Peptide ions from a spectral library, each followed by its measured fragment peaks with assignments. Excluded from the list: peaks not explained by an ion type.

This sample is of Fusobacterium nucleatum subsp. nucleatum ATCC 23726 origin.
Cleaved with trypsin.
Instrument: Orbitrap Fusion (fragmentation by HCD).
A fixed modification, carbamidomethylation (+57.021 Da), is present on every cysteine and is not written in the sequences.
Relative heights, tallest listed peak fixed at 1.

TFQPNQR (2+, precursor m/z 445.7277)
101.071,0.29 "immonium Q"
120.081,0.23 "immonium F"
158.094,0.04 "y1-NH3"
175.119,0.14 "y1"
212.104,0.04 "int. PN"
221.129,0.96 "a2"
249.124,0.11 "b2"
257.641,0.03 "y4++"
276.135,0.05 "int. FQ"
286.152,0.05 "y2-NH3"
303.180,0.05 "y2"
340.164,0.05 "int. QPN"
400.195,0.08 "y3-NH3"
417.223,0.06 "y3"
497.251,0.11 "y4-NH3"
514.275,1.00 "y4"
625.308,0.25 "y5-NH3"
642.333,0.32 "y5"
789.403,0.02 "y6"
Estimated probability: 99%

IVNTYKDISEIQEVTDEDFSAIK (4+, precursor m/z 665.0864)
185.165,0.62 "a2"
201.124,0.15 "y4-NH3++"
213.160,0.41 "b2"
214.161,0.08 "b2 iso1"
216.096,0.10 "int. NT"
217.084,0.27 "int. SE"
242.149,0.14 "int. IQ"
245.077,0.10 "int. DE"
258.109,0.29 "int. QE"
260.196,0.15 "y2"
331.236,0.13 "y3"
418.267,0.27 "y4"
565.331,0.34 "y5"
573.299,0.24 "b5-H2O"
662.346,0.19 "y6-H2O"
680.361,0.40 "y6"
791.387,0.18 "y7-H2O"
809.409,0.37 "y7"
834.436,0.18 "b7"
924.431,0.57 "y8"
947.514,0.18 "b8"
1025.481,1.00 "y9"
1163.594,0.52 "b10"
1276.678,0.14 "b11"
Estimated probability: 99%

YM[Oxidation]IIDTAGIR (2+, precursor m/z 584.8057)
136.076,0.53 "immonium Y"
158.093,0.03 "y1-NH3"
175.119,0.14 "y1"
247.108,0.22 "b2-CH4SO"
271.178,0.03 "y2-NH3"
311.107,0.60 "b2"
328.199,0.03 "y3-NH3"
342.204,0.05 "int. IID"
345.226,0.04 "y3"
360.194,0.05 "b3-CH4SO"
374.213,0.04 "int. M[Oxidation]II"
416.263,0.08 "y4"
424.193,0.12 "b3"
517.313,0.46 "y5"
552.807,0.08 "prec-CH4SO++"
588.302,0.02 "b5-CH4SO"
615.315,0.03 "y6-NH3"
632.340,0.51 "y6"
728.404,0.02 "y7-NH3"
745.423,0.67 "y7"
840.496,0.02 "y8-H2O"
841.482,0.02 "y8-NH3"
858.509,1.00 "y8"
941.546,0.08 "y9-CH4SO"
1005.545,0.03 "y9"
Estimated probability: 99%